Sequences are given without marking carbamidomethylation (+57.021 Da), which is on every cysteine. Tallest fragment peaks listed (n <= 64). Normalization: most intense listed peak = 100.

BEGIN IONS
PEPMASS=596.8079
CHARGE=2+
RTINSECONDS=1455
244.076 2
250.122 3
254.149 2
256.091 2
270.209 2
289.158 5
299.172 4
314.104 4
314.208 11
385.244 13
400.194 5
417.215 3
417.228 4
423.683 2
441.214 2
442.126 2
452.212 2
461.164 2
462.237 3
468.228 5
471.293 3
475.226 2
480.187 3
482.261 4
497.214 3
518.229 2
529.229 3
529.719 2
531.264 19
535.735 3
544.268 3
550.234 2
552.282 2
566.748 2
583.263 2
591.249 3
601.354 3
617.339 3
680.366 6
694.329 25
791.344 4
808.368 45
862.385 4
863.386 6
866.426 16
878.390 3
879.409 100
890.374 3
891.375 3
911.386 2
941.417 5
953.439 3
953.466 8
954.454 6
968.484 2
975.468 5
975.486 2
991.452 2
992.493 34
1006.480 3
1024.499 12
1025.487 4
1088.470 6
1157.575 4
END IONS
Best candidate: SLIANYNQNR
Certainty: almost certain
Not ruled out: none
Modifications: none
Elemental formula: C50H81N17O17
Calculated mass: 1191.5996 Da
Bond coverage: 5 of 9
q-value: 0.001
Source protein: TonB-dependent receptor (CCNA_00210, A0A0H3C4Q2)
Peptide ends: one end was not made by the enzyme
Ion assignments:
531.264 y4
694.329 y5
808.368 y6
879.409 y7
992.493 y8
314.208 b3
385.244 b4
400.194 y3-17
791.344 y6-17
862.385 y7-17
975.468 y8-17
482.261 b5-17
299.172 internal-IAN
462.237 internal-IANY

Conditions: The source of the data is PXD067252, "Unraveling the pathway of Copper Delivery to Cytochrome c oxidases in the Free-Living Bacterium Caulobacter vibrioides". The sample originates from Caulobacter vibrioides NA1000. Conditions of this sample: strain: NA1000; material: whole cells. Protease used: trypsin. Instrument for these spectra: timsTOF Pro.